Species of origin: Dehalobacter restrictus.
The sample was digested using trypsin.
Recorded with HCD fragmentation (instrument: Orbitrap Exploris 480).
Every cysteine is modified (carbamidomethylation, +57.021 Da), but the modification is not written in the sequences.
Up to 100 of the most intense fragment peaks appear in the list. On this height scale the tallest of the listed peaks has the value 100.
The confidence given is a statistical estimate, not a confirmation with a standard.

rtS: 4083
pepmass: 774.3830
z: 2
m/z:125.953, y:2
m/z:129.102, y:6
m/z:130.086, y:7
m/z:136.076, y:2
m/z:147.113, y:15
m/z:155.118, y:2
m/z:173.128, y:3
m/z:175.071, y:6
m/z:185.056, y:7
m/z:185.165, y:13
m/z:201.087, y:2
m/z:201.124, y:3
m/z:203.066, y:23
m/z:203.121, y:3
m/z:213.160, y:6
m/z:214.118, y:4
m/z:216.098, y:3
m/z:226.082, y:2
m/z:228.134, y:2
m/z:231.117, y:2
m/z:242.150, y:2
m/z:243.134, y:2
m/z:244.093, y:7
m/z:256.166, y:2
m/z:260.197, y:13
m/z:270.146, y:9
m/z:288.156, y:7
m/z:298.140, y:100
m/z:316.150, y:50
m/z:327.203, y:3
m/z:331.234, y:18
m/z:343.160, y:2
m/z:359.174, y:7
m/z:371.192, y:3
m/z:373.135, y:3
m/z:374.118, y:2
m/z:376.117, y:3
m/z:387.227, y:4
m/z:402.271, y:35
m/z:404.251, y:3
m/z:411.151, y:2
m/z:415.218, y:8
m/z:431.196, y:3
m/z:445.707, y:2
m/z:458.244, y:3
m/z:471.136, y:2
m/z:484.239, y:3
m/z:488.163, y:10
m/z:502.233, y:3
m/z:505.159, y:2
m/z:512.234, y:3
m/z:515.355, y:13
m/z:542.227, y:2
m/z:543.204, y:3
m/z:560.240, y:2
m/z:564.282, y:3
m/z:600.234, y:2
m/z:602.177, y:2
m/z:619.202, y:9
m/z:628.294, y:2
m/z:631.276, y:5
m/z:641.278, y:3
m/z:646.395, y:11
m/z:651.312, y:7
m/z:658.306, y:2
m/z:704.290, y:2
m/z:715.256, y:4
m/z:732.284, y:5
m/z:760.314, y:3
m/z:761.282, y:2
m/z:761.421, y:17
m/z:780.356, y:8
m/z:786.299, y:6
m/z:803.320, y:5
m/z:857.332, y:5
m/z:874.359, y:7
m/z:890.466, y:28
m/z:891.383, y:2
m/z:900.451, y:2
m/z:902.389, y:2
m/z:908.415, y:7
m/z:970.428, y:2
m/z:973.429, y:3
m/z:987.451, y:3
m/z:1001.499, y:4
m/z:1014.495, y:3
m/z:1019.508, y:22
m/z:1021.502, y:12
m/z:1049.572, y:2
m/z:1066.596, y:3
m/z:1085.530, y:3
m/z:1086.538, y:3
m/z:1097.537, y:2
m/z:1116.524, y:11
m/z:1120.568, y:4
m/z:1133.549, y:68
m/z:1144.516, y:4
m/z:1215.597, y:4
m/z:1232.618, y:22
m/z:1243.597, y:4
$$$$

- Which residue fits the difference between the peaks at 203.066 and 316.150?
  Difference 113.084, in line with leucine or isoleucine (L/I) (residue mass 113.084).

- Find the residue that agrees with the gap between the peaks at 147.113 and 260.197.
  Between the peaks lies a gap of 113.084, matching leucine or isoleucine (L/I), for which the residue mass is 113.084.

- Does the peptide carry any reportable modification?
  Negative.

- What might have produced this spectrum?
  {"DSLVNEEDMIAALK": "99%"}

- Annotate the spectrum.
  y1-H2O 129.10; y1-NH3 130.09; y1 147.11; int SL-CO 173.13; a2 175.07; b2-H2O 185.06; int LV-CO 185.17; int SL 201.12; b2 203.07; int LV 213.16; int VN 214.12; int NE-CO 216.10; int NE-H2O 226.08; int NE 244.09; int IAA 256.17; y2 260.20; a3 288.16; b3-H2O 298.14; b3 316.15; int LVN 327.20; y3 331.23; int VNE 343.16; int NEE 373.14; int EED 374.12; int EDM 376.12; a4 387.23; y4 402.27; b4 415.22; int DMIA 431.20; int NEED 488.16; int EEDM 505.16; b5-NH3 512.23; y5 515.36; b6-NH3 641.28; y6 646.40; b6 658.31; y7 761.42; y8 890.47; y9-H2O 1001.50; y9 1019.51; y10-NH3 1116.52; y10 1133.55; y11-NH3 1215.60; y11 1232.62
Likely also present: VMQVIEEAGGAIVLQESCSGIK, charge 3, m/z 773.39; its peaks: b2 231.12; b3 359.17; y4 404.25; b4 458.24; y5 564.28; y6 651.31; y7 780.36; b8 900.45; y8 908.42; b10 1014.50; y9 1021.50; b11 1085.53; y10 1120.57